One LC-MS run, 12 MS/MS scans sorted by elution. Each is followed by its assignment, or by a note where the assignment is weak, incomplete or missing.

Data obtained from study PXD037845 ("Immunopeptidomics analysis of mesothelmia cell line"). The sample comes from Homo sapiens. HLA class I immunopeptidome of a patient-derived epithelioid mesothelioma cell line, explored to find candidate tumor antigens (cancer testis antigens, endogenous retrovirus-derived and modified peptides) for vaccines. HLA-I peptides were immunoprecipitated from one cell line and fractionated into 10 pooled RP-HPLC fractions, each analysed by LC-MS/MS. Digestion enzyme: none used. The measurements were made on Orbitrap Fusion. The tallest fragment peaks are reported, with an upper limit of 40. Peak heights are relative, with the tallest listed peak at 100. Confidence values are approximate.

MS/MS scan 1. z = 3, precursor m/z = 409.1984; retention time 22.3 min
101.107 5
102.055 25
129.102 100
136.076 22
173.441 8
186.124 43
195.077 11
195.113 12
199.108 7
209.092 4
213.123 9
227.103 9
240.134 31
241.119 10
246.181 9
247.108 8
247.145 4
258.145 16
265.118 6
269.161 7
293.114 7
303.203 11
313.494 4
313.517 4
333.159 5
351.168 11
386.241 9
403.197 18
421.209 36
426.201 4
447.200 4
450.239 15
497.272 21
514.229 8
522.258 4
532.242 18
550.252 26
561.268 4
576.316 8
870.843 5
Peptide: KEYEPEM(+15.99)GKV (99%)
Matched intensity: 43%
Labelled peaks: 101.107 (a1), 102.055 (imm E), 136.076 (imm Y), 240.134 (b2-18), 241.119 (b2-17), 246.181 (y2), 258.145 (b2), 303.203 (y3), 333.159 (internal-M(+15.99)GK), 386.241 (y4-64), 421.209 (b3), 450.239 (y4), 522.258 (a4), 532.242 (b4-18), 550.252 (b4), 561.268 (y5-18)

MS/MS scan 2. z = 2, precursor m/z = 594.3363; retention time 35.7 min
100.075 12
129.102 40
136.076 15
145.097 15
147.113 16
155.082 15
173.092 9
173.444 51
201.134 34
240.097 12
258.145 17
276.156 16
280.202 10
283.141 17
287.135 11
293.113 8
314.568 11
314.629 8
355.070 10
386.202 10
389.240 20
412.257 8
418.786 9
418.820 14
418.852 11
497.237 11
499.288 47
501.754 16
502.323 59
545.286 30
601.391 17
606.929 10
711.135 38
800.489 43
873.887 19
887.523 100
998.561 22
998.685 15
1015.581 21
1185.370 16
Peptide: ATQSAQVLLEK (99%)
Matched intensity: 58%
Labelled peaks: 129.102 (y1-18), 145.097 (a2), 147.113 (y1), 155.082 (b2-18), 173.092 (b2), 258.145 (y2-18), 276.156 (y2), 283.141 (b3-18), 287.135 (internal-QSA), 386.202 (internal-SAQV), 389.240 (y3), 412.257 (internal-AQVL), 499.288 (y9-18^2), 502.323 (y4), 601.391 (y5), 800.489 (y7), 887.523 (y8), 998.561 (y9-17), 1015.581 (y9)

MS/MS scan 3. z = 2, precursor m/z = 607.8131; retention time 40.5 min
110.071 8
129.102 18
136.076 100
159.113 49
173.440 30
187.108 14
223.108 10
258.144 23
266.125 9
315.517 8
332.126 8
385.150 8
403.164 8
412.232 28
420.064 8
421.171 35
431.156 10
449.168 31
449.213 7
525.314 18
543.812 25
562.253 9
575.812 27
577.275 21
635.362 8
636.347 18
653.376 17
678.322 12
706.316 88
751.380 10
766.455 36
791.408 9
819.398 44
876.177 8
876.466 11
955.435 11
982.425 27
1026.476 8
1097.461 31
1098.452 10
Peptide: (-17.03)-QSSYLQIHQK (90%)
Matched intensity: 41%
Labelled peaks: 110.071 (imm H), 129.102 (y1-18), 136.076 (imm Y), 258.144 (y2-17), 412.232 (y3), 421.171 (a4), 431.156 (b4-18), 449.168 (b4), 525.314 (y4), 562.253 (b5), 636.347 (y5-17), 653.376 (y5), 766.455 (y6)

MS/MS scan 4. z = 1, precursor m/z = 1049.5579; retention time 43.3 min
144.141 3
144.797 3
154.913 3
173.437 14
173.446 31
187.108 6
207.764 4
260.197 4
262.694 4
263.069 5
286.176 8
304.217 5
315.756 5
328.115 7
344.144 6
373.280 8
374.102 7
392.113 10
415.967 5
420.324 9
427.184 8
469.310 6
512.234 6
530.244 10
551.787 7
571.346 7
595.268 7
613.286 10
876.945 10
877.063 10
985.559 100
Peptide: SVVEDM(+15.99)ILK (80%)
Labelled peaks: 187.108 (b2), 260.197 (y2), 286.176 (b3), 373.280 (y3), 512.234 (b5-18), 530.244 (b5), 571.346 (y5-64), 613.286 (b6-64), 985.559 (prec-64)

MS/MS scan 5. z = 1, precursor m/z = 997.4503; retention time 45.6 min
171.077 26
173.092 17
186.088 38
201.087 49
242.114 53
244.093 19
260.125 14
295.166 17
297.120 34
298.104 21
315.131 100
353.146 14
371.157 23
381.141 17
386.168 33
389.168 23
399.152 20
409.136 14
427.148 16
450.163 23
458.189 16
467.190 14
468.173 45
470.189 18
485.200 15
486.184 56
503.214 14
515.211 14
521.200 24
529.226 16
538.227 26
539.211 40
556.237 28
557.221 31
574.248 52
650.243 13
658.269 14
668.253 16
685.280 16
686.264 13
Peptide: STAENAEYL (99%)
Matched intensity: 45%
Labelled peaks: 260.125 (b3), 295.166 (y2), 297.120 (internal-AEN-18), 315.131 (internal-AEN), 371.157 (b4-18), 386.168 (internal-AENA), 389.168 (b4), 485.200 (b5-18), 486.184 (b5-17), 503.214 (b5), 556.237 (b6-18), 557.221 (b6-17), 574.248 (b6), 685.280 (b7-18), 686.264 (b7-17)

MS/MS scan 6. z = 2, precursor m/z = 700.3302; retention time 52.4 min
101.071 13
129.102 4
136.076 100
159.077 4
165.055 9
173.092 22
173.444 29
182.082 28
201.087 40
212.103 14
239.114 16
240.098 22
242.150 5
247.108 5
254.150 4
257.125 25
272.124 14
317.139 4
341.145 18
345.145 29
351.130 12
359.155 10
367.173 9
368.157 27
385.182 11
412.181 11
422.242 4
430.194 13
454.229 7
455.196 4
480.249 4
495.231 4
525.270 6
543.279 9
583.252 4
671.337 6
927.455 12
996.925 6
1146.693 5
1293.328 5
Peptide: AEASALQQQQYY (99%)
Matched intensity: 67%
Labelled peaks: 101.071 (imm Q), 136.076 (imm Y), 159.077 (internal-AS), 173.092 (a2), 182.082 (y1), 201.087 (b2), 242.150 (internal-LQ), 257.125 (internal-QQ), 272.124 (b3), 341.145 (b4-18), 345.145 (y2), 359.155 (b4), 385.182 (internal-QQQ), 412.181 (b5-18), 430.194 (b5), 455.196 (y3-18), 525.270 (b6-18), 543.279 (b6), 583.252 (y4-18), 671.337 (b7), 927.455 (b9)

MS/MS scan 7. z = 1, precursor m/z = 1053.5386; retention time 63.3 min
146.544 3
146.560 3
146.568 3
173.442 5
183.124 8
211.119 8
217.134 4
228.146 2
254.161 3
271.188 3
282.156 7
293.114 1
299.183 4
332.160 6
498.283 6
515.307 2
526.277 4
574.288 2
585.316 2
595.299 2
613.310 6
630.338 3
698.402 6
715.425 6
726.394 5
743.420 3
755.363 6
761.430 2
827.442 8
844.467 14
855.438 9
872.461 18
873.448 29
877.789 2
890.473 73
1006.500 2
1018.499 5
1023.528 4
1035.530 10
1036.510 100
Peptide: RAAPFSLEY (99%)
Matched intensity: 52%
Labelled peaks: 228.146 (b2), 271.188 (a3), 293.114 (y2-18), 299.183 (b3), 332.160 (internal-PFS), 526.277 (b5-17), 574.288 (internal-PFSLE), 613.310 (b6-17), 630.338 (b6), 715.425 (a7), 726.394 (b7-17), 743.420 (b7), 755.363 (y6), 844.467 (a8), 855.438 (b8-17), 872.461 (b8), 1035.530 (prec-18), 1036.510 (prec-17)

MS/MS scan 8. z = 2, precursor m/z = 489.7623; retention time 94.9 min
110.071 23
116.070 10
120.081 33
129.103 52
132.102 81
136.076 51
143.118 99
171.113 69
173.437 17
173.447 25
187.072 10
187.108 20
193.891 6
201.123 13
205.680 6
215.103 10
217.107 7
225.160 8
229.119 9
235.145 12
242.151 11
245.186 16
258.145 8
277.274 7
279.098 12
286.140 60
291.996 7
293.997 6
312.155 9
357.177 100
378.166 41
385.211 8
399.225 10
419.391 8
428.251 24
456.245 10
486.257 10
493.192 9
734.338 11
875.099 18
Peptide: AVADVYDLL (99%)
Matched intensity: 70%
Labelled peaks: 132.102 (y1), 136.076 (imm Y), 143.118 (a2), 171.113 (b2), 187.072 (internal-AD), 187.108 (internal-DV-28), 201.123 (internal-DL-28), 215.103 (internal-DV), 229.119 (internal-DL), 242.151 (b3), 245.186 (y2), 279.098 (internal-YD), 286.140 (internal-VAD), 357.177 (b4), 378.166 (internal-DVY), 385.211 (internal-VADV), 428.251 (a5), 456.245 (b5), 493.192 (internal-DVYD), 734.338 (b7)

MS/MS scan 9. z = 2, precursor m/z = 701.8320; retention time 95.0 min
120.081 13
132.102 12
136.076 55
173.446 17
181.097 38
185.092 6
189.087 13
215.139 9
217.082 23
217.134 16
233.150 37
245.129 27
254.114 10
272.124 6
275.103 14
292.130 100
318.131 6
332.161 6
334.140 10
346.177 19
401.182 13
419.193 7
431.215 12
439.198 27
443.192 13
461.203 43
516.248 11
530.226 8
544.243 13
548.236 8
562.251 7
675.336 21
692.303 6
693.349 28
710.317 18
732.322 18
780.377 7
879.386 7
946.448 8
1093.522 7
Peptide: YQFPSSPFTDTL (99%)
Matched intensity: 80%
Labelled peaks: 120.081 (imm F), 132.102 (y1), 136.076 (imm Y), 185.092 (internal-PS), 189.087 (internal-TD-28), 215.139 (y2-18), 217.082 (internal-TD), 217.134 (internal-FP-28), 233.150 (y2), 245.129 (internal-FP), 254.114 (internal-PSS-18), 272.124 (internal-PSS), 275.103 (b2-17), 292.130 (b2), 318.131 (internal-TDT), 332.161 (internal-FPS), 346.177 (internal-PFT), 419.193 (internal-FPSS), 431.215 (y4-18), 439.198 (b3), 461.203 (internal-PFTD), 516.248 (internal-PSSPF), 562.251 (internal-PFTDT), 675.336 (y6-18), 692.303 (b6-18), 693.349 (y6), 710.317 (b6), 780.377 (y7), 946.448 (y9-18), 1093.522 (y10-18)

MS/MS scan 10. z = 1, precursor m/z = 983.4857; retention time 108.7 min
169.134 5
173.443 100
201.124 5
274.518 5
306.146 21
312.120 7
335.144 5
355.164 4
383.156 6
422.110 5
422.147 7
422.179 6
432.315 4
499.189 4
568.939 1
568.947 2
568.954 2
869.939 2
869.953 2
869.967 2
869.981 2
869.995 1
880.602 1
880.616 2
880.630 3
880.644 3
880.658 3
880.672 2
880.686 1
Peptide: (-17.03)-QEAAVPVTW (90%)
Matched intensity: 18%
Labelled peaks: 306.146 (y2), 312.120 (b3), 355.164 (a4), 383.156 (b4)

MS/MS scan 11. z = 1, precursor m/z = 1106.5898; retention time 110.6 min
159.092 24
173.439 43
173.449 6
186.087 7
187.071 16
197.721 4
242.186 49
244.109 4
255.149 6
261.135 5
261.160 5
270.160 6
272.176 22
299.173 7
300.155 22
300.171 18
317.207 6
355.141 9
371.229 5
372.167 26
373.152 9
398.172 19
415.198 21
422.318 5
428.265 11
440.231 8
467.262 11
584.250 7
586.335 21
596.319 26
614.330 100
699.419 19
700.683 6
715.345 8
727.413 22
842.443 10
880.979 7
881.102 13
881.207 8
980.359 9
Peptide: GEIKWIDFV (95%)
Matched intensity: 47%
Labelled peaks: 159.092 (imm W), 187.071 (b2), 300.155 (b3), 371.229 (internal-EIK), 415.198 (internal-WID), 428.265 (internal-IKW), 586.335 (a5), 596.319 (b5-18), 614.330 (b5), 699.419 (a6), 727.413 (b6), 842.443 (b7)

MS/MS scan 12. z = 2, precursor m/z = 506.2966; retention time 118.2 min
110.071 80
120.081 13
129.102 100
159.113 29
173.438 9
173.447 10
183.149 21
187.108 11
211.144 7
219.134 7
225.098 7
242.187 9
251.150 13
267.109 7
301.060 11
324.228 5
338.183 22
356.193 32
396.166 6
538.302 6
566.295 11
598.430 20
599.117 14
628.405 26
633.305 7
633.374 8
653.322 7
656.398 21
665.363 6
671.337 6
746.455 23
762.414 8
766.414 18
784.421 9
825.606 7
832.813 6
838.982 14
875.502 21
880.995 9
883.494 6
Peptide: KVSDILHSI (50%) / KVSDILHSL (50%)
Labelled peaks (best match): 110.071 (imm H), 211.144 (b2-17), 219.134 (y2), 338.183 (y3-18), 356.193 (y3), 628.405 (a6), 656.398 (b6), 766.414 (y7-18), 784.421 (y7), 883.494 (y8)